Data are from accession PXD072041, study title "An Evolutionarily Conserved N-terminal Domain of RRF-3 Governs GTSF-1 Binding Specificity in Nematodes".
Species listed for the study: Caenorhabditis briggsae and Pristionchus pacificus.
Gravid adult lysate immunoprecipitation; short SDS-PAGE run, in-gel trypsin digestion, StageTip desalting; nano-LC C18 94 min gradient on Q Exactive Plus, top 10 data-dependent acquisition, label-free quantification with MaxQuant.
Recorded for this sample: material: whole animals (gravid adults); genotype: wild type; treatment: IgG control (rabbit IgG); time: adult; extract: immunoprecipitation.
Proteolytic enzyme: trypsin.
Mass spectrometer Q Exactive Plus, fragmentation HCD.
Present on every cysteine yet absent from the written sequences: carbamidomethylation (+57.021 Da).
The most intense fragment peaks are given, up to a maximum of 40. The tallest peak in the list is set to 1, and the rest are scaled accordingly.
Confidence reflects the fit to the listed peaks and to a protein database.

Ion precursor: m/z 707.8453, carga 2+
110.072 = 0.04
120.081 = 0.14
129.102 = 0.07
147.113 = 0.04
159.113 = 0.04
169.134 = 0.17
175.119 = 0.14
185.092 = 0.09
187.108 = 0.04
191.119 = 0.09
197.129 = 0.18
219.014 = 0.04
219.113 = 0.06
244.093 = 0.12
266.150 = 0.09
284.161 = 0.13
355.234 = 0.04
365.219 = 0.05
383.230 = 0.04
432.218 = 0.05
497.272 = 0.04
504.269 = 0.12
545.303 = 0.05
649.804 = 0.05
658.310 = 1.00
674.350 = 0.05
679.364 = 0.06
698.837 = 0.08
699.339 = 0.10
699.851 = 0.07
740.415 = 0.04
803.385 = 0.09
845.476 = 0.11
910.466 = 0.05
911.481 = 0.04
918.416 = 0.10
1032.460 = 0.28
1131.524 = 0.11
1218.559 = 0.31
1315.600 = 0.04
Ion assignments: 159.113 = internal SV-CO; 169.134 = a2+; 175.119 = y1+; 185.092 = internal PS; 187.108 = internal SV; 197.129 = b2+; 266.150 = b3-H2O+; 284.161 = b3+; 355.234 = a4+; 365.219 = b4-H2O+; 383.230 = b4+; 432.218 = y3+; 497.272 = b5+; 545.303 = y4+; 649.804 = y11-NH3++; 658.310 = y11++; 674.350 = y5+; 698.837 = parent-H2O++; 699.339 = parent-NH3++; 803.385 = y6+; 918.416 = y7+; 1032.460 = y8+; 1131.524 = y9+; 1218.559 = y10+; 1315.600 = y11+
Plausible peptides:
1. VPSVNDEELQER, probability 0.99
Mods: none
Chemical formula: C58H95N17O24
Calculated mass: 1413.6736 Da
Backbone bonds with an ion: 10 of 11
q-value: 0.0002
Source protein: B3/B4 tRNA-binding domain-containing protein (WBGene00106895, A0A8R1YGH5)
Protein positions: 32-43
Taxon: Pristionchus pacificus
Neutral mass: 1413.676 Da